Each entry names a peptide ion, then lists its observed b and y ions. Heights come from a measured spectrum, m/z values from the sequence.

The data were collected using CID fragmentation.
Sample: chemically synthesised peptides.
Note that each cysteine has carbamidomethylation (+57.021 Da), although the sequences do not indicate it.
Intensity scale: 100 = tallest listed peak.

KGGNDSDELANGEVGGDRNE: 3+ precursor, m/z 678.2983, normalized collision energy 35
262.1034 5 y2
373.6750 9 y7^2+
418.2045 4 y3
458.7040 5 b9^2+
466.7070 4 y9^2+
472.2150 2 b5
494.2225 7 b10^2+
523.7285 5 y10^2+
533.2314 7 y4
551.2440 8 b11^2+
559.2471 4 b6
579.7547 10 b12^2+
590.2529 27 y5
644.2760 48 b13^2+
647.2744 100 y6
693.8102 57 b14^2+
722.3210 32 b15^2+
746.3428 40 y7
750.8317 9 b16^2+
803.3166 5 b8
808.3452 10 b17^2+
875.3854 3 y8
886.3957 50 b18^2+
916.4007 10 b9
932.4068 7 y9
943.4172 30 b19^2+
952.8963 1 y19^2+
987.4378 13 b10
1046.4497 5 y10
1101.4807 6 b11
1158.5022 1 b12
1287.5448 4 b13

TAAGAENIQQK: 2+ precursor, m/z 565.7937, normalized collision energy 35
173.0921 5 b2
244.1292 7 b3
275.1714 7 y2
301.1506 3 b4
372.1878 7 b5
403.2299 16 y3
415.7220 2 y7^2+
444.2327 3 y8^2+
479.7513 100 y9^2+
501.2303 5 b6
515.2698 3 y10^2+
516.3140 8 y4
615.2733 2 b7
630.3569 18 y5
728.3574 10 b8
759.3995 27 y6
830.4366 8 y7
856.4159 5 b9
887.4581 23 y8
958.4952 18 y9
984.4745 5 b10

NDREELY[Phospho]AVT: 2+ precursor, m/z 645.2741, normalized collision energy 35
500.6922 3 b7^2+
533.2007 1 y4
536.2108 48 b8^2+
585.7450 100 b9^2+
757.3475 1 b6
1000.3772 4 b7
1071.4143 26 b8
1170.4827 3 b9

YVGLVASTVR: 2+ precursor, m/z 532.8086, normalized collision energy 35
175.1190 3 y1
263.1390 21 b2
274.1874 3 y2
320.1605 10 b3
375.2350 6 y3
433.2445 34 b4
451.2769 2 y9^2+
462.2671 19 y4
603.3501 12 b6
632.3726 63 y6
690.3821 3 b7
745.4567 4 y7
791.4298 1 b8
802.4781 100 y8
890.4982 1 b9
901.5466 1 y9

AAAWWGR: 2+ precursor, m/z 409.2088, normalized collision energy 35
143.0815 18 b2
175.1190 3 y1
214.1186 9 b3
232.1404 9 y2
302.6532 2 y4^2+
338.1717 43 y5^2+
373.6903 6 y6^2+
400.1979 100 b4
418.2197 39 y3
586.2772 10 b5
604.2991 36 y4
643.2987 3 b6
675.3362 58 y5
746.3733 2 y6